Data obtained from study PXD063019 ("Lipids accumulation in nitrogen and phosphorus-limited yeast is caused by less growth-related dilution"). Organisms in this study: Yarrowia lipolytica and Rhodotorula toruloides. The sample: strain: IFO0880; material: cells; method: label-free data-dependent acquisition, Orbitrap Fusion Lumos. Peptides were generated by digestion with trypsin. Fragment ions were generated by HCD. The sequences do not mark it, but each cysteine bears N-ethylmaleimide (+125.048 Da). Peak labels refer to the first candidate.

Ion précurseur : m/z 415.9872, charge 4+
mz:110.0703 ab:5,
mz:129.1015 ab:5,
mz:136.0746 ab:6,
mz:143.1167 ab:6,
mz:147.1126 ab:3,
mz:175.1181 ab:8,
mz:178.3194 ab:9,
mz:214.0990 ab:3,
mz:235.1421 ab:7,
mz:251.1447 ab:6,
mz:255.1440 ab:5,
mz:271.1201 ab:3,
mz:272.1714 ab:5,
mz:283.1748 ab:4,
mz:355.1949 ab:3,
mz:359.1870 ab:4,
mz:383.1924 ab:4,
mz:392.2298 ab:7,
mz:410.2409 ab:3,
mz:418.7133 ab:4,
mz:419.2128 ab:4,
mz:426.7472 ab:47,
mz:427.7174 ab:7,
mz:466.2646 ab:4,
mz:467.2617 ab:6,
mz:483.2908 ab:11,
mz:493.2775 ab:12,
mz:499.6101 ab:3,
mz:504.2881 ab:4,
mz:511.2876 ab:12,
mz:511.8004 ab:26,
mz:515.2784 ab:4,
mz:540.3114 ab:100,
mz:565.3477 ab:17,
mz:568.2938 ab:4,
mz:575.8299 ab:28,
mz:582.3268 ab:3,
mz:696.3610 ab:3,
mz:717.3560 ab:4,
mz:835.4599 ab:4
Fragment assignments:
- 175.1181: y1
- 272.1714: y2
- 565.3477: y5
- 283.1748: y5^2
- 426.7472: y7^2
- 483.2908: y8^2
- 511.8004: y9^2
- 540.3114: y10^2
- 575.8299: y11^2
- 410.2409: b4
- 511.2876: b5
- 582.3268: b6
- 696.3610: b8
- 255.1440: y2-NH3
- 835.4599: y7-NH3
- 392.2298: b4-H2O
- 493.2775: b5-H2O
- 383.1924: internal-PPST
Sequence: KPPSTAGGLMRPPVPR, 99%
Modified residues: none; Chemical formula: C73H125N23O19S; Observed mass: 1659.920 Da